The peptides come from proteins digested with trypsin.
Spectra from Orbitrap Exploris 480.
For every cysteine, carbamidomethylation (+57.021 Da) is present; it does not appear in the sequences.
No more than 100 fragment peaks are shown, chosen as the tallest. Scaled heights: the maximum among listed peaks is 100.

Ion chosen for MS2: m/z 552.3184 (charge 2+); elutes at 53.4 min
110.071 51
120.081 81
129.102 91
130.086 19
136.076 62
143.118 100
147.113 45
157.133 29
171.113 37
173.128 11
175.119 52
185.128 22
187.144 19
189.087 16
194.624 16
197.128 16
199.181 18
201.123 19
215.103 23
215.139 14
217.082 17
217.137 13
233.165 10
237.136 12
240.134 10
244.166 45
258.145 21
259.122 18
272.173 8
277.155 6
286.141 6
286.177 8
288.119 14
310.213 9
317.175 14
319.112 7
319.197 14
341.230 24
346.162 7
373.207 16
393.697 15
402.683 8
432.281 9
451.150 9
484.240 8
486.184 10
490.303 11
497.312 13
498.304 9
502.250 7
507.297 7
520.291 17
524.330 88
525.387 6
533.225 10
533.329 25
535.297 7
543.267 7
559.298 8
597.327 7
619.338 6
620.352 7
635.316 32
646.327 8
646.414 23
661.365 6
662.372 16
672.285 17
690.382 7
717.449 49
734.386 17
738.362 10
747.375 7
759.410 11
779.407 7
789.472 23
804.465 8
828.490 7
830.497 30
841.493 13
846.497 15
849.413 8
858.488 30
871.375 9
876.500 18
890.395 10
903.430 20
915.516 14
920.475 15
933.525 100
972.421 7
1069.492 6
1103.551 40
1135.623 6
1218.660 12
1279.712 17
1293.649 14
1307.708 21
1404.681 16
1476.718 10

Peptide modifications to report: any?
No, there is none to report.

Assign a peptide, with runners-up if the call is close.
AVSEALTLATK
Probability correct: 99%

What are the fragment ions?
129.102 y1-18, 130.086 y1-17, 143.118 a2, 147.113 y1, 171.113 b2, 240.134 b3-18, 258.145 b3, 286.177 internal ALT, 288.119 internal SEA, 319.197 y3, 432.281 y4, 533.329 y5, 646.414 y6, 717.449 y7, 828.490 y8-18, 846.497 y8, 915.516 y9-18, 933.525 y9

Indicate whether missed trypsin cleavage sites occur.
None were missed.

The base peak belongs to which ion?
The peak at m/z 143.118 belongs to a2, i.e. the first 2 residues (AV), charge 1+, minus CO.

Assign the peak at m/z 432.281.
m/z 432.281 is labelled y4, which refers to the last 4 residues (LATK), charge 1+.